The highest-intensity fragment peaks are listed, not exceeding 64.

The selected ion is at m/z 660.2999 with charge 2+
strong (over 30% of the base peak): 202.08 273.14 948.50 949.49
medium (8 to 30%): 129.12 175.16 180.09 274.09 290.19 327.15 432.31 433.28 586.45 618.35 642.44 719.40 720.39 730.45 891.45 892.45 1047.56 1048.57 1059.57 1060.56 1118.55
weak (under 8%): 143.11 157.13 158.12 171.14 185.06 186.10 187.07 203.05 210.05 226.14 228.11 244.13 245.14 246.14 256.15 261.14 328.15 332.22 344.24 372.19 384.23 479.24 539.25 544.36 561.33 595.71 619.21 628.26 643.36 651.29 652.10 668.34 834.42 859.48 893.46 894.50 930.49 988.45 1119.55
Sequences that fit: {"SNAVGGDTGGVDDR": "99%"}
Mods: none; Matched intensity: 62%; Cleavages seen: 10 of 13; Protein: Uncharacterized protein (Tb10.26.0440, Q389J4); Measured neutral mass: 1318.585 Da; Peptide ends: one end was not made by the enzyme; Stretches of unproven order: S1-N2, G10-D12
Marked peaks: 157.13 y1-H2O, 175.16 y1, 185.06 b2-NH3, 202.08 b2, 256.15 b3-NH3, 273.14 b3, 290.19 y2, 344.24 a4, 372.19 b4, 544.36 y5-NH3, 561.33 y5, 618.35 y6, 619.21 y6 isotope, 719.40 y7, 720.39 y7 isotope, 834.42 y8, 891.45 y9, 930.49 y10-H2O, 948.50 y10, 949.49 y10 isotope, 1047.56 y11, 1048.57 y11 isotope, 1118.55 y12, 1119.55 y12 isotope

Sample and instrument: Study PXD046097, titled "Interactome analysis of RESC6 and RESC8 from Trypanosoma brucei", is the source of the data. Derived from Trypanosoma brucei. Experimental condition: strain: procyclic form 29-13; material: mitochondrial extract; extract: streptavidin pulldown of biotinylated proteins; genotype: RESC8-TurboID, RESC14 RNAi. Protein cleavage by trypsin. Run on Orbitrap Fusion Lumos, fragmented with HCD. Fragment m/z values are accurate only to about 0.5.